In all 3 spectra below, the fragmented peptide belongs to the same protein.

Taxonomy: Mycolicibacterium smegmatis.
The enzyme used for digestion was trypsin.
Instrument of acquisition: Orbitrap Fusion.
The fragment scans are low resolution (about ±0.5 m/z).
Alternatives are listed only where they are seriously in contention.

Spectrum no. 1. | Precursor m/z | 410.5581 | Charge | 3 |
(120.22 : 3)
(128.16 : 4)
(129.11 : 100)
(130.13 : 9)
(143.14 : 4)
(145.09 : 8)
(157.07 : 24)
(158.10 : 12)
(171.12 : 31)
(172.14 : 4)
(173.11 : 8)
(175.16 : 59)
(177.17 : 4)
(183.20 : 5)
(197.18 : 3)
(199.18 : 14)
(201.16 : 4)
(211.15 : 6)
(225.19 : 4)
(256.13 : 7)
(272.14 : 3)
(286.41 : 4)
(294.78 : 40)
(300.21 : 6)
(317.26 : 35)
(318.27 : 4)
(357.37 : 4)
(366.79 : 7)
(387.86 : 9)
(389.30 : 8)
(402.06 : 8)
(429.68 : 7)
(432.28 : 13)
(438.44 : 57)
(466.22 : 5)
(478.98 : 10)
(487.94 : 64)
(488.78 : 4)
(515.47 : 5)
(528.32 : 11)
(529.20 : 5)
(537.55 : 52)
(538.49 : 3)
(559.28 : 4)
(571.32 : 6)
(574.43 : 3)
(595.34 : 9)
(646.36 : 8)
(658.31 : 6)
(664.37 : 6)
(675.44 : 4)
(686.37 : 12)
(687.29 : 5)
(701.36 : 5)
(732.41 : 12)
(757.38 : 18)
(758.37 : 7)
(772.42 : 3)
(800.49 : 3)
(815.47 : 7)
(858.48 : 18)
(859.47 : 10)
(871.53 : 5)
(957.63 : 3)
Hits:
  GVVVTADRDAAR [very high]
Interpreted peaks:
(120.22 : 3) (n/a)
(128.16 : 4) (n/a)
(129.11 : 100) (a2)
(130.13 : 9) (n/a)
(143.14 : 4) (n/a)
(145.09 : 8) (n/a)
(157.07 : 24) (b2)
(158.10 : 12) (n/a)
(171.12 : 31) (n/a)
(172.14 : 4) (n/a)
(173.11 : 8) (n/a)
(175.16 : 59) (y1)
(177.17 : 4) (n/a)
(183.20 : 5) (n/a)
(197.18 : 3) (n/a)
(199.18 : 14) (n/a)
(201.16 : 4) (n/a)
(211.15 : 6) (n/a)
(225.19 : 4) (n/a)
(256.13 : 7) (b3)
(272.14 : 3) (n/a)
(286.41 : 4) (n/a)
(294.78 : 40) (y5^2)
(300.21 : 6) (y3-NH3)
(317.26 : 35) (y3)
(318.27 : 4) (n/a)
(357.37 : 4) (n/a)
(366.79 : 7) (n/a)
(387.86 : 9) (y7^2)
(389.30 : 8) (n/a)
(402.06 : 8) (n/a)
(429.68 : 7) (n/a)
(432.28 : 13) (y4)
(438.44 : 57) (y8^2)
(466.22 : 5) (n/a)
(478.98 : 10) (y9-H2O^2)
(487.94 : 64) (y9^2)
(488.78 : 4) (n/a)
(515.47 : 5) (n/a)
(528.32 : 11) (b11^2 or y10-H2O^2)
(529.20 : 5) (n/a)
(537.55 : 52) (y10^2)
(538.49 : 3) (n/a)
(559.28 : 4) (n/a)
(571.32 : 6) (y5-NH3)
(574.43 : 3) (n/a)
(595.34 : 9) (n/a)
(646.36 : 8) (n/a)
(658.31 : 6) (n/a)
(664.37 : 6) (n/a)
(675.44 : 4) (n/a)
(686.37 : 12) (y6-NH3)
(687.29 : 5) (y6-NH3 iso1)
(701.36 : 5) (n/a)
(732.41 : 12) (n/a)
(757.38 : 18) (y7-NH3)
(758.37 : 7) (y7-NH3 iso1)
(772.42 : 3) (n/a)
(800.49 : 3) (n/a)
(815.47 : 7) (n/a)
(858.48 : 18) (y8-NH3)
(859.47 : 10) (y8-NH3 iso1)
(871.53 : 5) (n/a)
(957.63 : 3) (n/a)

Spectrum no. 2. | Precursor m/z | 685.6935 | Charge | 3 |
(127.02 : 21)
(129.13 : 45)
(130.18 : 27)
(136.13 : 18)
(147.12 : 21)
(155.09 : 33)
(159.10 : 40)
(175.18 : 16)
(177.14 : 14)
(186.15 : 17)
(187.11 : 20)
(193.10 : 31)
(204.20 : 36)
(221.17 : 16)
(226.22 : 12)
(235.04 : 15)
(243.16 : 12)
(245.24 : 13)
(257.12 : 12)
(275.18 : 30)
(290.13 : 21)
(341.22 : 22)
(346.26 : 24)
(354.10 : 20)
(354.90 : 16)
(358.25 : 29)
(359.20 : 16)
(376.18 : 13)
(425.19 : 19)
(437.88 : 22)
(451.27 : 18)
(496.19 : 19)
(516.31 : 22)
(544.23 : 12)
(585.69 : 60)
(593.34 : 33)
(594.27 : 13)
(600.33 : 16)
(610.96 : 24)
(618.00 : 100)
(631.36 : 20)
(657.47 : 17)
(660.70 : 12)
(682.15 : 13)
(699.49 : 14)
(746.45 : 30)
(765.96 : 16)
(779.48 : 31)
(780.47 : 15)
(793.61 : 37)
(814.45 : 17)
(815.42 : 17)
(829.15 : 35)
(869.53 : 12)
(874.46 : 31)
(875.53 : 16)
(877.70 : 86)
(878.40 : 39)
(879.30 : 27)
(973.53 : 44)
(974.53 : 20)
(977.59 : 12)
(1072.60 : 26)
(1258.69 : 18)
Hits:
  FGPPAGQAAWVVKDDGLAAGK [very high]
Interpreted peaks:
(127.02 : 21) (n/a)
(129.13 : 45) (y1-H2O)
(130.18 : 27) (n/a)
(136.13 : 18) (n/a)
(147.12 : 21) (y1)
(155.09 : 33) (n/a)
(159.10 : 40) (immonium W)
(175.18 : 16) (n/a)
(177.14 : 14) (a2)
(186.15 : 17) (y2-H2O)
(187.11 : 20) (b2-H2O or y2-NH3)
(193.10 : 31) (n/a)
(204.20 : 36) (y2)
(221.17 : 16) (n/a)
(226.22 : 12) (n/a)
(235.04 : 15) (n/a)
(243.16 : 12) (n/a)
(245.24 : 13) (n/a)
(257.12 : 12) (y3-H2O)
(275.18 : 30) (y3)
(290.13 : 21) (n/a)
(341.22 : 22) (n/a)
(346.26 : 24) (y4)
(354.10 : 20) (n/a)
(354.90 : 16) (n/a)
(358.25 : 29) (y11^3)
(359.20 : 16) (n/a)
(376.18 : 13) (n/a)
(425.19 : 19) (n/a)
(437.88 : 22) (n/a)
(451.27 : 18) (n/a)
(496.19 : 19) (n/a)
(516.31 : 22) (y6)
(544.23 : 12) (n/a)
(585.69 : 60) (y18^3)
(593.34 : 33) (n/a)
(594.27 : 13) (n/a)
(600.33 : 16) (n/a)
(610.96 : 24) (n/a)
(618.00 : 100) (y19^3)
(631.36 : 20) (y7)
(657.47 : 17) (n/a)
(660.70 : 12) (n/a)
(682.15 : 13) (n/a)
(699.49 : 14) (n/a)
(746.45 : 30) (y8)
(765.96 : 16) (n/a)
(779.48 : 31) (b9-H2O)
(780.47 : 15) (b9-H2O iso1)
(793.61 : 37) (y16^2)
(814.45 : 17) (n/a)
(815.42 : 17) (n/a)
(829.15 : 35) (y17^2)
(869.53 : 12) (n/a)
(874.46 : 31) (y9)
(875.53 : 16) (y9 iso1)
(877.70 : 86) (y18^2)
(878.40 : 39) (n/a)
(879.30 : 27) (n/a)
(973.53 : 44) (y10)
(974.53 : 20) (y10 iso1)
(977.59 : 12) (n/a)
(1072.60 : 26) (y11)
(1258.69 : 18) (y12)

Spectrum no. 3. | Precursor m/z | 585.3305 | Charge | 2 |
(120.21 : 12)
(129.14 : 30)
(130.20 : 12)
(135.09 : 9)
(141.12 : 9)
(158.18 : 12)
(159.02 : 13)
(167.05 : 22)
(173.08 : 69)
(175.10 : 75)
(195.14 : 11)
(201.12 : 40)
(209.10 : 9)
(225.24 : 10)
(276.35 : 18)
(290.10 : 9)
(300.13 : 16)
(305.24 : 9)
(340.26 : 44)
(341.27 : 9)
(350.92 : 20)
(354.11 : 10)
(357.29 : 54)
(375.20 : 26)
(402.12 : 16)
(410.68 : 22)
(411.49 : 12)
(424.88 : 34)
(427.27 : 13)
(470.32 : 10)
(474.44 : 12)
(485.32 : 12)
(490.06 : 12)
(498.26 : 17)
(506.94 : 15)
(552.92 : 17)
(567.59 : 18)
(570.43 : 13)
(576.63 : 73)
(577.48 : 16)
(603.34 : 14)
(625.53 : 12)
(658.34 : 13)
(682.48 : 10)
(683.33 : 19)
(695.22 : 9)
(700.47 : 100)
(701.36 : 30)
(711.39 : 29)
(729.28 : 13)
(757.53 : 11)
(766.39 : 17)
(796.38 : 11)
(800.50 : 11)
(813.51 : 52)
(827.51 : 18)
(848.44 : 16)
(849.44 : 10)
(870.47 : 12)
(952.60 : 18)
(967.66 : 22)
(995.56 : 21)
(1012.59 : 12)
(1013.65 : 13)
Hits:
  SIRLPGSHFR [very high]
Interpreted peaks:
(120.21 : 12) (immonium F)
(129.14 : 30) (n/a)
(130.20 : 12) (n/a)
(135.09 : 9) (n/a)
(141.12 : 9) (n/a)
(158.18 : 12) (n/a)
(159.02 : 13) (n/a)
(167.05 : 22) (n/a)
(173.08 : 69) (a2)
(175.10 : 75) (y1)
(195.14 : 11) (n/a)
(201.12 : 40) (b2)
(209.10 : 9) (n/a)
(225.24 : 10) (n/a)
(276.35 : 18) (n/a)
(290.10 : 9) (n/a)
(300.13 : 16) (n/a)
(305.24 : 9) (y2-NH3)
(340.26 : 44) (b3-NH3)
(341.27 : 9) (n/a)
(350.92 : 20) (y6^2)
(354.11 : 10) (n/a)
(357.29 : 54) (b3)
(375.20 : 26) (n/a)
(402.12 : 16) (n/a)
(410.68 : 22) (n/a)
(411.49 : 12) (n/a)
(424.88 : 34) (b8^2)
(427.27 : 13) (n/a)
(470.32 : 10) (b4)
(474.44 : 12) (n/a)
(485.32 : 12) (y8^2)
(490.06 : 12) (n/a)
(498.26 : 17) (n/a)
(506.94 : 15) (n/a)
(552.92 : 17) (n/a)
(567.59 : 18) (n/a)
(570.43 : 13) (n/a)
(576.63 : 73) (precursor-H2O^2)
(577.48 : 16) (n/a)
(603.34 : 14) (y5)
(625.53 : 12) (n/a)
(658.34 : 13) (n/a)
(682.48 : 10) (n/a)
(683.33 : 19) (y6-NH3)
(695.22 : 9) (n/a)
(700.47 : 100) (y6)
(701.36 : 30) (y6 iso1)
(711.39 : 29) (b7)
(729.28 : 13) (n/a)
(757.53 : 11) (n/a)
(766.39 : 17) (n/a)
(796.38 : 11) (n/a)
(800.50 : 11) (n/a)
(813.51 : 52) (y7)
(827.51 : 18) (n/a)
(848.44 : 16) (b8)
(849.44 : 10) (b8 iso1)
(870.47 : 12) (n/a)
(952.60 : 18) (n/a)
(967.66 : 22) (n/a)
(995.56 : 21) (b9)
(1012.59 : 12) (n/a)
(1013.65 : 13) (n/a)

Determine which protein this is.
Phosphoribosylamine--glycine ligase (purD, I7GFT2).

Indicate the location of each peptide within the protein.
FGPPAGQAAWVVKDDGLAAGK (136-156), GVVVTADRDAAR (157-168), SIRLPGSHFR (399-408).

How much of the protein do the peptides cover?
10% of the sequence (43 out of 422 residues).